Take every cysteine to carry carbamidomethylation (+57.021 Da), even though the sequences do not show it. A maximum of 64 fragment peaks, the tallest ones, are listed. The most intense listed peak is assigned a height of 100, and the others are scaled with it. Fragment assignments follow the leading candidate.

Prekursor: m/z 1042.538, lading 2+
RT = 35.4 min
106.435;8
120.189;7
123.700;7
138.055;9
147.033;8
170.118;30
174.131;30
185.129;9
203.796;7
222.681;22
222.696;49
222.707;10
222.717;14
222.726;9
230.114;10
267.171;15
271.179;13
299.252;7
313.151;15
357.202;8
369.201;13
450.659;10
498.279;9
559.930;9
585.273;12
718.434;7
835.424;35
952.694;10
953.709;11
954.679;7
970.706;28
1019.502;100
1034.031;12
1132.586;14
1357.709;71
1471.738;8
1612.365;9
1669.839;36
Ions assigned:
369.201: y3
585.273: y5
835.424: y7
1019.502: y9
1132.586: y10
1357.709: y12
1471.738: y13
1669.839: y15
185.129: b2
230.114: internal TQ
313.151: internal PTN
Best match: IATQPTNPQLPSHISEHGR selected as M+1
Conf.: 0.90
Mods: none
Chemical formula: C89H143N29O29
Share of listed intensity explained: 47%
Protein match: Mitogen-activated protein kinase kinase kinase 3 (MAP3K3, Q99759)
Location: 579-597
Order not shown by the fragments: I1-A2, T3-Q4, P5-T6, P8-Q9, P11-S12, H13-I14, S15-E16, H17-R19

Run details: The sample was obtained from Homo sapiens. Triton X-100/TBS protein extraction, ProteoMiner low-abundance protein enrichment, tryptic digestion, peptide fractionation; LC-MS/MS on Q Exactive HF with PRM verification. Experimental condition: material: kidney tissue; method: LC-MS/MS, Q Exactive HF. Proteins were subjected to digestion with trypsin. Method used for fragmentation: HCD.